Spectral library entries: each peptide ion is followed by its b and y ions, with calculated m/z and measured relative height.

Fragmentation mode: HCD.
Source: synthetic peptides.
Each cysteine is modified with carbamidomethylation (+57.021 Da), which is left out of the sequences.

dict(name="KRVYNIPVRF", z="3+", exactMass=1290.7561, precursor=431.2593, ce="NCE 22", mz=[166.086,259.658,274.171,285.203,316.200,322.187,331.193,387.735,421.256,436.261,485.795,518.309,547.335,582.338,631.393,661.378,745.436,774.462], intensity=[6,218,5,3,16,5,57,329,46,8,3,999,26,8,23,135,7,76], ion=["y1","y4²⁺","b4²⁺","b2","y5²⁺","y2","b5²⁺","b6²⁺","y3","b7²⁺","b8²⁺","y4","b4","y9²⁺","y5","b5","y6","b6"])

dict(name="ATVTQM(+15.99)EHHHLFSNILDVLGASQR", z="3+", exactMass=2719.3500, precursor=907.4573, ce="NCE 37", mz=[173.092,175.119,272.160,303.178,373.208,390.210,461.247,518.268,594.764,631.352,648.302,651.306,724.841,730.421,768.357,825.378,845.448,881.920,903.984,914.404,938.462,958.532,972.514,995.976,1051.463,1071.616,1185.659,1188.521,1225.106,1272.691,1419.759,1532.843,1669.902,1806.961], intensity=[288,308,58,56,89,103,108,599,178,535,25,82,65,999,32,200,763,37,24,62,30,758,30,51,93,164,167,27,24,290,305,148,91,25], ion=["b2","y1","b3","y2","b4","y3","y4","y5","b10²⁺","y6","b6","b11²⁺","b12²⁺","y7","b13²⁺","b14²⁺","y8","b15²⁺","y16²⁺","b8","b16²⁺","y9","y17²⁺","b17²⁺","b9","y10","y11","b10","y21²⁺","y12","y13","y14","y15","y16"])

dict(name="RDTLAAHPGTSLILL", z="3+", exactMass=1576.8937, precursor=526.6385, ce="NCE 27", mz=[132.102,245.186,383.204,431.730,460.241,510.765,554.281,610.823,628.341,667.365,723.907,765.400,1220.638], intensity=[173,221,10,4,9,33,144,767,12,999,210,113,5], ion=["y1","y2","b7²⁺","b8²⁺","b9²⁺","b10²⁺","b11²⁺","b12²⁺","b6","b13²⁺","b14²⁺","b7","b12"])

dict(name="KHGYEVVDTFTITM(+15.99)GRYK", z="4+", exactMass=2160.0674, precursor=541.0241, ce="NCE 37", mz=[147.113,266.161,308.148,310.176,335.671,357.682,386.195,407.216,442.737,486.246,493.260,523.299,566.795,615.289,617.318,670.334,674.832,714.357,724.366,771.382,884.466,985.514], intensity=[215,233,145,62,56,200,140,65,60,58,341,346,243,581,78,319,223,724,56,999,340,331], ion=["y1","b2","b5²⁺","y2","y5²⁺","b6²⁺","y6²⁺","b7²⁺","y7²⁺","b4","y8²⁺","y4","y9²⁺","b5","y10²⁺","y5","y11²⁺","b6","y12²⁺","y6","y7","y8"])

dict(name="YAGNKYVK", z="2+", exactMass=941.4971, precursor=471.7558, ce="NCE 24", mz=[147.113,235.108,246.181,292.129,349.169,354.706,390.224,398.703,406.172,409.245,534.267,537.340,651.382,697.330,708.404,779.441,796.399], intensity=[415,437,71,42,24,146,493,16,30,69,62,44,49,119,999,464,356], ion=["y1","b2","y2","b3","b6²⁺","y6²⁺","y7²⁺","b7²⁺","b4","y3","b5","y4","y5","b6","y6","y7","b7"])

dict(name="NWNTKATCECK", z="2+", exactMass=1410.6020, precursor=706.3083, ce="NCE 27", mz=[147.113,301.130,307.143,415.172,436.186,448.702,499.226,516.220,553.240,556.247,596.217,633.255,644.315,649.287,715.352,768.302,816.400,896.396,997.444,1105.473,1111.487,1265.504], intensity=[185,901,651,217,92,26,81,247,30,604,275,30,66,600,146,941,61,496,634,226,999,97], ion=["y1","b2","y2","b3","y3","y7²⁺","y8²⁺","b4","b9²⁺","y9²⁺","y4","b10²⁺","b5","y10²⁺","b6","y6","b7","y7","y8","b9","y9","b10"])

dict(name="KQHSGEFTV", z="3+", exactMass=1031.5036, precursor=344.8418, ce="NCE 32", mz=[110.071,118.086,219.134,257.161,269.640,334.162,394.220,407.696,481.252,538.273,667.316,814.384], intensity=[524,999,79,55,171,534,188,138,83,108,557,107], ion=["imm H","y1","y2","b2","b5²⁺","b6²⁺","b3","b7²⁺","b4","b5","b6","b7"])

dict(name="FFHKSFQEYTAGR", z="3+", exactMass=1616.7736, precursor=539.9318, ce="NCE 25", mz=[232.140,295.144,303.178,404.225,432.203,461.732,526.253,567.289,593.796,607.785,662.326,696.331,735.860,1058.490], intensity=[31,121,127,337,48,44,189,351,286,66,999,216,209,117], ion=["y2","b2","y3","y4","b3","b7²⁺","b8²⁺","y5","y10²⁺","b9²⁺","y11²⁺","y6","y12²⁺","y9"])

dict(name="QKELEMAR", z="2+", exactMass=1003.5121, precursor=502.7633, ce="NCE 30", mz=[175.119,246.156,257.161,377.197,386.203,438.734,506.239,619.323,748.366,876.461], intensity=[112,82,11,307,45,129,451,488,999,44], ion=["y1","y2","b2","y3","b3","y7²⁺","y4","y5","y6","y7"])